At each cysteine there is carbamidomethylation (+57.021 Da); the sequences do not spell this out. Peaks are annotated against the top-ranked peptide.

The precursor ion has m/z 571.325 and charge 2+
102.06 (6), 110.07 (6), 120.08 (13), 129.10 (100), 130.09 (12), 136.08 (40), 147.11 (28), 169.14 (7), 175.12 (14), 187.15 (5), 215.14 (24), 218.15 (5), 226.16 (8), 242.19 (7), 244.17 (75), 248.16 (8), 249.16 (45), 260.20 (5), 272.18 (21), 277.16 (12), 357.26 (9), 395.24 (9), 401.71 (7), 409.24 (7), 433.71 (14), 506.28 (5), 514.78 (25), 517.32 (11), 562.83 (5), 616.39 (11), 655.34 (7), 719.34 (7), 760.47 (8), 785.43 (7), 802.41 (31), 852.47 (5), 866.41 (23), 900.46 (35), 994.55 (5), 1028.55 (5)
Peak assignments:
| m/z | ion |
|---|---|
| 147.11 | y1 +K |
| 248.16 | y2 +T |
| 395.24 | y3 +F |
| 785.43 | y7 |
| 900.46 | y8 +D |
| 1028.55 | y9 +K |
| 514.78 | y9²⁺ |
| 242.19 | b2 +IK |
| 129.10 | y1-H2O |
| 130.09 | y1-NH3 |
| 120.08 | immonium F |
Proposed sequence: IKDSGFVFTK (99%)
Modified residues: none | Chemical formula: C54H84N12O15 | Cleavages seen: 6 of 9 | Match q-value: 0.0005 | Source protein: CYTH domain-containing protein (CKN69_08130, A0A7Z8D0B3) | Protein positions: 96-105 | Order taken from the database: S4-V7

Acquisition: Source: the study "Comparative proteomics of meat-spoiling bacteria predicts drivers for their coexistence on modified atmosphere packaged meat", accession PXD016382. The sample: material: bacterial cells; medium: meat simulation medium; time: exponential growth phase. Protein cleavage by trypsin. Spectra from Q Exactive HF-X, fragmentation method HCD.